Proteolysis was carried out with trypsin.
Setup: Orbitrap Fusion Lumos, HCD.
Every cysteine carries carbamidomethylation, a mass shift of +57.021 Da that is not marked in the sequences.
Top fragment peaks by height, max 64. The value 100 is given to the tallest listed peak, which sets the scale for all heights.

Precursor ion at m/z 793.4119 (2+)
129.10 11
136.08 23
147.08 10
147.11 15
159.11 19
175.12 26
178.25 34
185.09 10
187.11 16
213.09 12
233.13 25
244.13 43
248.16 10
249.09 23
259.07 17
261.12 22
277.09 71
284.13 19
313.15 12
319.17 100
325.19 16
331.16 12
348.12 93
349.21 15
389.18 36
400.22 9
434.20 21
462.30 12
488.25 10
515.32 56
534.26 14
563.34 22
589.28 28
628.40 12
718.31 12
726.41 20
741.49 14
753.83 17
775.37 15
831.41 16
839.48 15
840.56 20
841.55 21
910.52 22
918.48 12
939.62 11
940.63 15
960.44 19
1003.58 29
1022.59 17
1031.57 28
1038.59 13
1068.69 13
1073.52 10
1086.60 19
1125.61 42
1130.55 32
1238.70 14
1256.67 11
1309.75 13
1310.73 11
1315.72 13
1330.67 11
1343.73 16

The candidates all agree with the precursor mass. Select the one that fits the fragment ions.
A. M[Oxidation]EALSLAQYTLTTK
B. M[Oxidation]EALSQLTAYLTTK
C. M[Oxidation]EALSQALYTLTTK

The answer is C.

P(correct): 99%
Fragment annotation: 147.11 is y1, 248.16 is y2, 349.21 is y3, 462.30 is y4, 563.34 is y5, 726.41 is y6, 839.48 is y7, 910.52 is y8, 1038.59 is y9, 1125.61 is y10, 1238.70 is y11, 1309.75 is y12, 277.09 is b2, 348.12 is b3, 129.10 is y1-18, 213.09 is b2-64, 259.07 is b2-18, 284.13 is b3-64, 249.09 is a2, 400.22 is int ALSQ, 136.08 is imm Y
Another precursor seems to contribute: AAISLGLEIEPGMER, 2+, precursor 793.42. Ions: 175.12 is y1, 589.28 is y5, 831.41 is y7, 1130.55 is y10, 1330.67 is y12